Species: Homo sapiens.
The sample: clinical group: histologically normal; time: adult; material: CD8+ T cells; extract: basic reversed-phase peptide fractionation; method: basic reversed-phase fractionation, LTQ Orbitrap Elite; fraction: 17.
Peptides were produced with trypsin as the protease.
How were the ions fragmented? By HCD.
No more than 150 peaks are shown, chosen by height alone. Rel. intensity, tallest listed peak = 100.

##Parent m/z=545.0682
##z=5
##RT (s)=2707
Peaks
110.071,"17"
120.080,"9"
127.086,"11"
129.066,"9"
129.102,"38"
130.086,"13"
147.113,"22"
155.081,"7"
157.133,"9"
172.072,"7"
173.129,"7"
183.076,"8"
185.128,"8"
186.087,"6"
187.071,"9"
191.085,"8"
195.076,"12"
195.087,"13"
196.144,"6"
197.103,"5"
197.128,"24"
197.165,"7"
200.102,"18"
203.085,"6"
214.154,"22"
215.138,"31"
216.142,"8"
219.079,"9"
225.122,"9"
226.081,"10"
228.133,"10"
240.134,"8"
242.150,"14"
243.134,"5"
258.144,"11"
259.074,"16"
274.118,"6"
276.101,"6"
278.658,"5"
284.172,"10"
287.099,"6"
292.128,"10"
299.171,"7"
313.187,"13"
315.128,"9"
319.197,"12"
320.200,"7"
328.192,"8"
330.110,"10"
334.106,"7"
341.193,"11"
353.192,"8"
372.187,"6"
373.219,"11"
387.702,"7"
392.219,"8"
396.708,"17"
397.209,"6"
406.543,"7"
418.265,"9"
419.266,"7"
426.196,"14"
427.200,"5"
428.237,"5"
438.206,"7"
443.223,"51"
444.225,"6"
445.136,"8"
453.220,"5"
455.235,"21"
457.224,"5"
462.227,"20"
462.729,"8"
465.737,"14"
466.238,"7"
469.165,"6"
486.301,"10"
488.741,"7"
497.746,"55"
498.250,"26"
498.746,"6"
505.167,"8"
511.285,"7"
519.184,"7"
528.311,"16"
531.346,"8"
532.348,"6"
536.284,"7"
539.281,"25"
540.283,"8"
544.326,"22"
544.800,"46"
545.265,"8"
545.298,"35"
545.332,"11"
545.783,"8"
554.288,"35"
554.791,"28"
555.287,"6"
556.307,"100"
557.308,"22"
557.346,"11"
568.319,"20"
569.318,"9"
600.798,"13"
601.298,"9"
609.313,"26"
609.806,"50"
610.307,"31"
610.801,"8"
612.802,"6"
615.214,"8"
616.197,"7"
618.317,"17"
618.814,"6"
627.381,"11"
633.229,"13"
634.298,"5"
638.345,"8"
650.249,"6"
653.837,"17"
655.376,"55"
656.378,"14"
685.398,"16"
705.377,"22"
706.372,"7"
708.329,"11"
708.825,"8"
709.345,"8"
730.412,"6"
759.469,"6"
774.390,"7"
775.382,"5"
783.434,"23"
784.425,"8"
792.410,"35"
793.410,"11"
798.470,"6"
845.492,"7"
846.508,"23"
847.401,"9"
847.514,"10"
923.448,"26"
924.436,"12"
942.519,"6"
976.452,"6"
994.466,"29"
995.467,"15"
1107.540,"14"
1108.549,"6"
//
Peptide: KENALVQM[+15.9949]ADGNQAQLAMSHLNGHK
ID confidence: 99%
Modified residues: oxidation on M8
Elemental formula: C112H185N37O38S2
Calculated monoisotopic mass: 2720.3123 Da
Intensity explained: 64%
Bond coverage: 19 of 24
Source protein: Polypyrimidine tract-binding protein 1 (PTBP1, P26599)
Peaks accounted for:
| m/z | ion |
|---|---|
| 110.071 | immonium H |
| 129.102 | y1-H2O |
| 130.086 | y1-NH3 |
| 147.113 | y1 |
| 157.133 | internal AL-CO |
| 172.072 | internal GN |
| 185.128 | internal AL |
| 186.087 | internal NA |
| 187.071 | internal AD |
| 191.085 | internal M[+15.9949]A-CO |
| 195.087 | internal GH |
| 200.102 | internal QA |
| 203.085 | internal AM |
| 214.154 | internal QL-CO |
| 219.079 | internal M[+15.9949]A |
| 228.133 | internal VQ |
| 240.134 | b2-H2O |
| 242.150 | internal QL |
| 258.144 | b2 |
| 276.101 | internal QM[+15.9949] |
| 278.658 | b5 2+ |
| 284.172 | y2 |
| 287.099 | internal DGN |
| 299.171 | internal NAL |
| 313.187 | internal AQL |
| 315.128 | internal ENA |
| 328.192 | b6 2+ |
| 334.106 | internal M[+15.9949]AD |
| 341.193 | y3 |
| 353.192 | y6 2+ |
| 372.187 | b3 |
| 387.702 | y7-H2O 2+ |
| 392.219 | b7 2+ |
| 396.708 | y7 2+ |
| 397.209 | y7 2+ 13C |
| 426.196 | b4-NH3 |
| 427.200 | b4-NH3 13C |
| 438.206 | y4-NH3 |
| 443.223 | b4 |
| 444.225 | internal QLAM |
| 453.220 | y8-H2O 2+ |
| 455.235 | y4 |
| 457.224 | b8-NH3 2+ |
| 462.227 | y8 2+ |
| 462.729 | y8 2+ 13C |
| 465.737 | b8 2+ |
| 466.238 | b8 2+ 13C |
| 488.741 | y9-H2O 2+ |
| 497.746 | y9 2+ |
| 498.250 | y9 2+ 13C |
| 498.746 | y9 2+ 13C2 |
| 528.311 | a5 |
| 539.281 | b5-NH3 |
| 540.283 | b5-NH3 13C |
| 554.288 | y10 2+ |
| 554.791 | y10 2+ 13C |
| 555.287 | y10 2+ 13C2 |
| 556.307 | b5 |
| 557.308 | b5 13C |
| 568.319 | y5 |
| 569.318 | y5 13C |
| 609.313 | y11-H2O 2+ |
| 609.806 | y11-NH3 2+ |
| 610.307 | y11-NH3 2+ 13C |
| 618.317 | y11 2+ |
| 618.814 | y11 2+ 13C |
| 627.381 | a6 |
| 638.345 | b6-NH3 |
| 653.837 | y12 2+ |
| 655.376 | b6 |
| 656.378 | b6 13C |
| 705.377 | y6 |
| 708.329 | b13 2+ |
| 708.825 | b13 2+ 13C |
| 709.345 | y13-NH3 2+ |
| 775.382 | y7-NH3 |
| 783.434 | b7 |
| 792.410 | y7 |
| 793.410 | y7 13C |
| 923.448 | y8 |